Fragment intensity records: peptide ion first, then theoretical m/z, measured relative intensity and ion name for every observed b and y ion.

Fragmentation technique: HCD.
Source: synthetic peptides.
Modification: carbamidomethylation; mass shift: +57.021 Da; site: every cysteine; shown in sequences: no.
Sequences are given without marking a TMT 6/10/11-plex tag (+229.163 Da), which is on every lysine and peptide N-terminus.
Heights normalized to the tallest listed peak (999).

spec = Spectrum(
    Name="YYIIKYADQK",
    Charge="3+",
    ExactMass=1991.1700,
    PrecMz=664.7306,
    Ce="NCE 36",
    mass_to_charge=[376.2757, 393.2336, 504.3343, 556.2969, 570.3651, 605.8635, 619.3613, 651.8967, 662.4055, 669.3809, 687.4153, 690.3984, 718.9475, 744.9288, 782.4650, 800.4792, 808.9581, 1139.7229, 1210.7196, 1302.7863, 1323.8037, 1488.8502],
    rel_int=[509, 500, 999, 410, 539, 200, 250, 190, 230, 370, 130, 290, 200, 799, 230, 370, 70, 30, 80, 20, 40, 40],
    label=["y1", "b1", "y2", "b2", "b5²⁺", "y6²⁺", "y3", "b6²⁺", "y7²⁺", "b3", "b7²⁺", "y4", "y8²⁺", "b8²⁺", "b4", "y9²⁺", "b9²⁺", "b5", "y6", "b6", "y7", "b8"]
)

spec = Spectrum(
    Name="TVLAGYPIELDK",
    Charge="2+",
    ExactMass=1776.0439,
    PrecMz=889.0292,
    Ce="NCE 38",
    mass_to_charge=[331.2179, 376.2757, 430.2863, 472.2867, 491.3027, 543.3704, 604.3867, 614.4075, 671.4290, 733.4293, 834.4922, 846.5134, 931.5450, 943.5662, 1044.6292, 1106.6295, 1163.6510, 1173.6716, 1234.6881, 1286.7557, 1347.7721, 1401.7827, 1446.8406],
    rel_int=[569, 999, 699, 10, 180, 579, 220, 360, 509, 150, 320, 40, 10, 470, 30, 60, 130, 40, 110, 10, 60, 40, 20],
    label=["b1", "y1", "b2", "y6²⁺", "y2", "b3", "y3", "b4", "b5", "y4", "b6", "y5", "b7", "y6", "b8", "y7", "y8", "b9", "y9", "b10", "y10", "b11", "y11"]
)

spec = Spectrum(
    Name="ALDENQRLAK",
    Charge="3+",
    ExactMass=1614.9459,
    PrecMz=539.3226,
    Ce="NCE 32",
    mass_to_charge=[280.7021, 301.2073, 358.7527, 376.2757, 414.2914, 422.7820, 447.3128, 479.8034, 528.7854, 529.3184, 544.3247, 560.3969, 585.3275, 601.8382, 620.8460, 658.3609, 772.4039, 900.4624],
    rel_int=[10, 70, 10, 170, 60, 30, 250, 310, 150, 529, 999, 260, 20, 20, 20, 210, 60, 20],
    label=["y3²⁺", "b1", "y4²⁺", "y1", "b2", "y5²⁺", "y2", "y6²⁺", "b7²⁺", "b3", "y7²⁺", "y3", "b8²⁺", "y8²⁺", "b9²⁺", "b4", "b5", "b6"]
)

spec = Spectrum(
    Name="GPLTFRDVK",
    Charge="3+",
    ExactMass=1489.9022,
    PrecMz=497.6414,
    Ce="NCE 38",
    mass_to_charge=[287.1917, 373.7397, 376.2757, 384.2444, 447.2740, 451.2765, 475.3441, 497.7978, 508.7899, 554.3398, 558.3242, 590.3711, 598.3762, 602.8662, 745.4446],
    rel_int=[500, 80, 999, 80, 120, 240, 889, 599, 839, 170, 80, 879, 839, 310, 140],
    label=["b1", "y4²⁺", "y1", "b2", "y5²⁺", "b6²⁺", "y2", "y6²⁺", "b7²⁺", "y7²⁺", "b8²⁺", "y3", "b4", "y8²⁺", "b5"]
)

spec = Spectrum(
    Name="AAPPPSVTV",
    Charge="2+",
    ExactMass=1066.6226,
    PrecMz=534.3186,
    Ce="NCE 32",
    mass_to_charge=[118.0863, 219.1339, 301.2073, 318.2024, 372.2444, 469.2972, 566.3500, 696.3926, 750.4348, 849.5032],
    rel_int=[60, 789, 50, 20, 999, 460, 20, 20, 579, 350],
    label=["y1", "y2", "b1", "y3", "b2", "b3", "b4", "y7", "b6", "b7"]
)

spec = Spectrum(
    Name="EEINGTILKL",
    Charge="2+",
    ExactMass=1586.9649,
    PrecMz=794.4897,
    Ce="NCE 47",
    mass_to_charge=[359.2128, 488.2554, 489.3598, 601.3395, 602.4438, 715.3824, 715.5280, 772.4039, 873.4515, 873.5970, 986.5356, 1099.6196],
    rel_int=[669, 999, 260, 190, 150, 160, 40, 180, 180, 10, 50, 30],
    label=["b1", "b2", "y2", "b3", "y3", "b4", "y4", "b5", "b6", "y6", "b7", "b8"]
)

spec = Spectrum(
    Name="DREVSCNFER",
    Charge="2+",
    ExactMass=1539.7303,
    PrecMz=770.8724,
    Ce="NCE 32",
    mass_to_charge=[175.1190, 304.1616, 345.1971, 451.2299, 501.2982, 545.7610, 565.2729, 598.7775, 619.2953, 630.3409, 683.8166, 729.4092, 812.3356, 911.4040, 1040.4465, 1090.5149, 1196.5477, 1237.5833, 1366.6259],
    rel_int=[779, 50, 150, 50, 110, 70, 30, 999, 100, 60, 250, 40, 60, 140, 230, 80, 90, 30, 450],
    label=["y1", "y2", "b1", "y3", "b2", "b7²⁺", "y4", "y9²⁺", "b8²⁺", "b3", "b9²⁺", "b4", "y6", "y7", "y8", "b7", "y9", "b8", "b9"]
)

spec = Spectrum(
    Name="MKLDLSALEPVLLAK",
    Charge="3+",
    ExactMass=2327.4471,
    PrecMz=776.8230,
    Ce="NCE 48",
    mass_to_charge=[359.7379, 361.2107, 376.2757, 416.2800, 447.3128, 473.7934, 530.3354, 560.3969, 573.8515, 609.3701, 665.9120, 673.4810, 718.4686, 730.4333, 772.5494, 831.5527, 869.6022, 946.5796, 1059.6637, 1146.6957, 1217.7328],
    rel_int=[40, 60, 280, 40, 390, 999, 200, 230, 539, 240, 60, 180, 60, 50, 40, 20, 70, 150, 30, 50, 30],
    label=["b2²⁺", "b1", "y1", "b3²⁺", "y2", "b4²⁺", "b5²⁺", "y3", "b6²⁺", "b7²⁺", "b8²⁺", "y4", "b2", "b9²⁺", "y5", "b3", "y6", "b4", "b5", "b6", "b7"]
)

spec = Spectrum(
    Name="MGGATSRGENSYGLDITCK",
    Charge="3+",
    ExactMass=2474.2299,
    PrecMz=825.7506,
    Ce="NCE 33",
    mass_to_charge=[319.1807, 361.2107, 376.2757, 418.2321, 445.7394, 536.3064, 538.7714, 546.2907, 595.7929, 637.3541, 639.3089, 647.3384, 720.8406, 749.3513, 750.4381, 805.8934, 863.4068, 865.4651, 919.9489, 970.4727, 1035.5706, 1058.0205, 1198.6339],
    rel_int=[40, 150, 160, 30, 70, 180, 100, 40, 80, 310, 80, 50, 50, 90, 420, 70, 999, 190, 70, 60, 90, 140, 50],
    label=["y3²⁺", "b1", "y1", "b2", "b7²⁺", "y2", "b9²⁺", "b4", "b10²⁺", "y3", "b11²⁺", "b5", "b12²⁺", "b13²⁺", "y4", "b14²⁺", "b15²⁺", "y5", "b16²⁺", "b17²⁺", "y7", "y18²⁺", "y8"]
)

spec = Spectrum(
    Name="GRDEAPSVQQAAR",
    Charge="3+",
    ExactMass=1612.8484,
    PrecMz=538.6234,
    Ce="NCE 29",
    mass_to_charge=[175.1190, 279.6635, 344.1848, 379.7034, 380.2090, 428.2297, 428.7354, 471.7458, 521.2800, 573.3104, 585.3093, 649.3386, 672.3787, 684.8571, 720.3757, 759.4108, 856.4636, 927.5007, 1056.5432],
    rel_int=[500, 874, 999, 624, 125, 125, 500, 250, 500, 375, 500, 624, 125, 624, 874, 250, 874, 375, 375],
    label=["y1", "b3²⁺", "b4²⁺", "b5²⁺", "y7²⁺", "b6²⁺", "y8²⁺", "b7²⁺", "b8²⁺", "y5", "b9²⁺", "b10²⁺", "y6", "b11²⁺", "b12²⁺", "y7", "y8", "y9", "y10"]
)

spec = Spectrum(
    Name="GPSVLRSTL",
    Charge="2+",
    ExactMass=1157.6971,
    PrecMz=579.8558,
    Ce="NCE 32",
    mass_to_charge=[132.1019, 233.1496, 287.1917, 320.1816, 420.2687, 436.7636, 463.7847, 471.2765, 476.2827, 514.3085, 570.3448, 589.3668, 683.4290, 775.4672, 872.5200],
    rel_int=[60, 220, 500, 70, 949, 50, 240, 180, 50, 400, 999, 100, 390, 30, 440],
    label=["y1", "y2", "b1", "y3", "b6²⁺", "y8²⁺", "b7²⁺", "b3", "y4", "b8²⁺", "b4", "y5", "b5", "y7", "y8"]
)

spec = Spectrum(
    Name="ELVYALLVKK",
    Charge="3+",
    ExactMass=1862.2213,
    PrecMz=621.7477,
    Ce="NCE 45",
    mass_to_charge=[359.2128, 367.2704, 376.2757, 416.8047, 472.2969, 473.3467, 529.8887, 565.4073, 571.3653, 646.9390, 696.4731, 733.5336, 734.4286, 744.4837, 753.0152, 805.4657, 832.6021, 918.5498, 945.6861, 1031.6338, 1058.7701, 1129.8073, 1292.8706],
    rel_int=[999, 40, 490, 70, 699, 50, 60, 50, 599, 50, 30, 140, 300, 10, 10, 360, 100, 190, 80, 90, 40, 40, 20],
    label=["b1", "y2²⁺", "y1", "y3²⁺", "b2", "y4²⁺", "y5²⁺", "y6²⁺", "b3", "y7²⁺", "y8²⁺", "y2", "b4", "b9²⁺", "y9²⁺", "b5", "y3", "b6", "y4", "b7", "y5", "y6", "y7"]
)

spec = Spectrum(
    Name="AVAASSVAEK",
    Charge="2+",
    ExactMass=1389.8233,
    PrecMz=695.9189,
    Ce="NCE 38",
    mass_to_charge=[301.2073, 376.2757, 400.2757, 471.3128, 505.3183, 542.3500, 576.3555, 629.3820, 716.4140, 762.4559, 815.4824, 849.4879, 886.5195, 920.5250, 991.5621, 1015.5621, 1090.6306],
    rel_int=[609, 999, 470, 310, 220, 240, 300, 220, 260, 130, 180, 170, 90, 160, 240, 130, 120],
    label=["b1", "y1", "b2", "b3", "y2", "b4", "y3", "b5", "b6", "y5", "b7", "y6", "b8", "y7", "y8", "b9", "y9"]
)